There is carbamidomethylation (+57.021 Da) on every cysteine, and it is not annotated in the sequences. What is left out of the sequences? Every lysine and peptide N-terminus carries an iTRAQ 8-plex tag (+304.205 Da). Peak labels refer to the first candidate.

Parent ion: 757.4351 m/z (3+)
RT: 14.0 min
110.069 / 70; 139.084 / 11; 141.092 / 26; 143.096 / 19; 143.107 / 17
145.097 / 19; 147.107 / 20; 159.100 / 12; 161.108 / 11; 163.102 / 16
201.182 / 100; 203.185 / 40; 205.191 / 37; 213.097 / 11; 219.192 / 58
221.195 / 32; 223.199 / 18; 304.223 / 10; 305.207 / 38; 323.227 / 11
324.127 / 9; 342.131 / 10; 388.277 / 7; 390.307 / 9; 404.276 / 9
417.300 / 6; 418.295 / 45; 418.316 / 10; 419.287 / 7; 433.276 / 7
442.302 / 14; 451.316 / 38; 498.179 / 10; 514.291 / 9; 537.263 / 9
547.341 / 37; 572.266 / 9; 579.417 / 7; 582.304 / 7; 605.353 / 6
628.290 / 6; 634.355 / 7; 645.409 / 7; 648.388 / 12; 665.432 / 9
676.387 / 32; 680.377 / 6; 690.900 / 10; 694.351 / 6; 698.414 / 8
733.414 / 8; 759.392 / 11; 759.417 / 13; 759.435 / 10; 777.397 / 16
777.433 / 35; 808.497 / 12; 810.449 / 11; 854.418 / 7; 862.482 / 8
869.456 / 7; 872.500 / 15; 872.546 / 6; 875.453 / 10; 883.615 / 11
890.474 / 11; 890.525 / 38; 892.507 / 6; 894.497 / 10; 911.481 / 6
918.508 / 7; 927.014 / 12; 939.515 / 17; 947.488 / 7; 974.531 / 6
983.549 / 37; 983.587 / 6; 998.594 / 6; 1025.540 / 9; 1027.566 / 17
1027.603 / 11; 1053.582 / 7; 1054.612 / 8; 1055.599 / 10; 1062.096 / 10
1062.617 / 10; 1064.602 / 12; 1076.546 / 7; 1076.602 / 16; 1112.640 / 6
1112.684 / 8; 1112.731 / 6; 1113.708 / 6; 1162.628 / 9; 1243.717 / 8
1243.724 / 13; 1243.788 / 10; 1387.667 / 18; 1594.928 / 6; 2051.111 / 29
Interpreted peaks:
451.316,y1
883.615,y2
1112.684,y5
1243.724,y6
690.900,y7^2+
1594.928,y9
862.482,y10^2+
927.014,y11^2+
418.295,b1
547.341,b2
676.387,b3
777.433,b4
890.525,b5
1027.566,b6
514.291,b6^2+
1387.667,b10
694.351,b10^2+
918.508,y11-NH3^2+
759.417,b4-H2O
872.500,b5-H2O
390.307,a1
648.388,a3
605.353,internal-GN[Deamidated]K
110.069,H immonium
Assignment: IEETLHMGGN[Deamidated]KK
Confidence: 85%
Other possibilities: nothing close
PTMs: deamidation on N10
Formula: C78[13C]21H168N25[15N]3O29S
Share of listed intensity explained: 31%
Bonds covered: 9 of 11
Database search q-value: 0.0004
Precursor neutral mass: 2269.283 Da
Order taken from the database: G8-N10

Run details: Sample organism: Arachis hypogaea. Recorded for this sample: run type: fraction series; material: shell; extract: high-pH reversed-phase peptide fraction; itraq channels: mixed treatment conditions. For digestion, trypsin was used. What were the spectra measured on? TripleTOF 5600.